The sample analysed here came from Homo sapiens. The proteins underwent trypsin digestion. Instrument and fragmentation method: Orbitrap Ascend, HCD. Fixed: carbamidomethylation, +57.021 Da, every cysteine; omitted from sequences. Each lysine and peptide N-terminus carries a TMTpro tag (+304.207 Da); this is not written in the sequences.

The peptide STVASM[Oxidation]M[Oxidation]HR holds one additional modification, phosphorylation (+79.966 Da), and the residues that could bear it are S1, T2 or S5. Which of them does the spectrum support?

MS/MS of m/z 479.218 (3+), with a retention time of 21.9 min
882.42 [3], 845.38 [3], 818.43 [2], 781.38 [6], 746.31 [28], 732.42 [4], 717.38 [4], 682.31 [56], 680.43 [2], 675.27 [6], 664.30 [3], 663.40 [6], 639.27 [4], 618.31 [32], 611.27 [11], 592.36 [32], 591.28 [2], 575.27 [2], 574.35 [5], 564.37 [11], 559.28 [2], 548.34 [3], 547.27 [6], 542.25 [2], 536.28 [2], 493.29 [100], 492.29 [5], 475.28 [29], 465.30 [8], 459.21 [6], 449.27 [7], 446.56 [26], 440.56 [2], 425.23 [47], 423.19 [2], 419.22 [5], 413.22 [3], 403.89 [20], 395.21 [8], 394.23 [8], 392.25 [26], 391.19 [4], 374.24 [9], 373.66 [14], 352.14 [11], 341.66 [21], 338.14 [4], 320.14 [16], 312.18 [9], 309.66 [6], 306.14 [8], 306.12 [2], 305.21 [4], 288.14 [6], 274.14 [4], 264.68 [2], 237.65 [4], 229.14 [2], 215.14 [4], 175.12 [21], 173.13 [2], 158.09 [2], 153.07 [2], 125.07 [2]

Judged by b2 at 493.29, b3 at 592.36 and b4 at 663.40, the fit is to S5 and not to T2. With the modification on S5 there is a fit to b1 at 392.25, b2 at 493.29 and b3 at 592.36; with it on S1 there is not. The site is S5: STVAS[Phospho]M[Oxidation]M[Oxidation]HR.

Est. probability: 0.99
Peak labels: 158.09 is y1-17, 175.12 is y1, 305.21 is cleaved tag, 312.18 is y2, 338.14 is y5-98(2+), 373.66 is y6-98(2+), 392.25 is b1, 395.21 is y3-64, 423.19 is y7-98(2+), 446.56 is parent-98(3+), 459.21 is y3, 465.30 is a2, 475.28 is b2-18, 493.29 is b2, 542.25 is y4-64, 564.37 is a3, 574.35 is b3-18, 592.36 is b3, 663.40 is b4, 675.27 is y5-98, 732.42 is b5-98, 746.31 is y6-98, 845.38 is y7-98